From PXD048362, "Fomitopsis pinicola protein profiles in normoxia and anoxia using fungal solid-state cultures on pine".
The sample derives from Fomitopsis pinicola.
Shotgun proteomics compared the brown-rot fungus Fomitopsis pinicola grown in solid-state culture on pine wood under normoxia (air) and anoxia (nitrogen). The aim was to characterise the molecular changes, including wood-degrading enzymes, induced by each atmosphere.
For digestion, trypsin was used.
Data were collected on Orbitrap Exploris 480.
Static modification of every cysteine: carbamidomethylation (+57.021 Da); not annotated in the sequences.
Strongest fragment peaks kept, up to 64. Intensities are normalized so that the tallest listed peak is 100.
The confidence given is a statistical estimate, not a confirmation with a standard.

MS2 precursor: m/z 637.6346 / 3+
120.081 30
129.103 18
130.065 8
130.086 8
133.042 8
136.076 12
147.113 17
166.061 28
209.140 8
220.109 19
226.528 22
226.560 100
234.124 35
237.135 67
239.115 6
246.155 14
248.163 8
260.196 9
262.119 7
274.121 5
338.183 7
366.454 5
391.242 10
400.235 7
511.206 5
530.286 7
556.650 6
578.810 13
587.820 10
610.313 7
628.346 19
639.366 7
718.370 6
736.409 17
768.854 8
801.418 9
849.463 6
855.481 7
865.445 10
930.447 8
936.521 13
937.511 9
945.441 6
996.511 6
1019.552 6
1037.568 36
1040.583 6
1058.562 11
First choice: NFLCGTCPHTLFTNTK
Confidence: 90%
Competing matches: none
Formula: C83H127N23O25S2
Monoisotopic mass: 1909.8815 Da
Precursor mass error: +0.3 ppm
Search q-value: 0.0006
Neutral mass: 1909.882 Da
Peak assignments: 234.124 is a2 | 120.081 is Imm-F | 129.103 is y1-H2O | 147.113 is y1 | 1058.562 is y9 | 130.086 is y1-NH3 | 133.042 is Imm-C(cam) | 248.163 is y2 | 768.854 is y13++ | 262.119 is b2 | 610.313 is y5